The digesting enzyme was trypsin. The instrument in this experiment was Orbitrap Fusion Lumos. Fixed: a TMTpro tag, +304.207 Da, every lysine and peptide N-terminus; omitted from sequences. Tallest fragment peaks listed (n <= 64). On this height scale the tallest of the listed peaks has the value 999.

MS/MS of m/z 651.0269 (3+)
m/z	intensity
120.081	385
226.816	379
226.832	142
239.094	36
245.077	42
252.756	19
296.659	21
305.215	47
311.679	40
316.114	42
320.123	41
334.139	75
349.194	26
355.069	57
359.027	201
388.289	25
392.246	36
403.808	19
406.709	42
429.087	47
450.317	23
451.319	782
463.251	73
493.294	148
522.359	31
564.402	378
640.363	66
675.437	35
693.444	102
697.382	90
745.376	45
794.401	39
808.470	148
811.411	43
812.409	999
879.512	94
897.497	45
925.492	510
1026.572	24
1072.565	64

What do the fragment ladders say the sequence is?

Precursor m/z 651.0269, charge 3+, neutral mass 1950.059 Da.

y ladder, starting at 19.018 for water plus a proton, read from the C-terminus:
y1 451.319: +432.301 = K(+304.21)
y2 564.402: +113.083 = L/I
y3 693.444: +129.042 = tentatively E
y4 808.470: +115.026 = D
y5 879.512: +71.042 = A
y6 1026.572: +147.060 = F
From the last y ion to the intact peptide (MH+): 924.49 = a gap (residues unknown)

b ions, from the N-terminus, starting at a proton (1.007):
b1 392.246: +391.239 = S with the terminal +304.21
b2 493.294: +101.048 = T
b3 640.363: +147.069 = F
b4 697.382: +57.019 = G
b5 812.409: +115.027 = D
b6 925.492: +113.083 = L/I
b7 1072.565: +147.073 = F

From these steps alone: STFGDLFAD<129.042>LK. L stands for leucine or isoleucine, which have the same mass.

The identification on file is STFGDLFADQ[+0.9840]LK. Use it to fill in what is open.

Q[+0.9840] accounts for the 129.042 gap (calc. 129.043).
Peptide mass: 1950.060 Da (calculated).

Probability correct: 99%
Labelled peaks:
451.32	y1 +K
564.40	y2 +L
693.44	y3 +Q[+0.9840]
808.47	y4 +D
879.51	y5 +A
1026.57	y6 +F
392.25	b1 +S
493.29	b2 +T
640.36	b3 +F
697.38	b4 +G
812.41	b5 +D
925.49	b6 +L
1072.57	b7 +F
675.44	y3-H2O
794.40	b5-H2O
897.50	a6
245.08	internal-DQ[+0.9840]
316.11	internal-ADQ[+0.9840]
320.12	internal-FGD
334.14	internal-FAD
120.08	immonium F
305.22	whole tag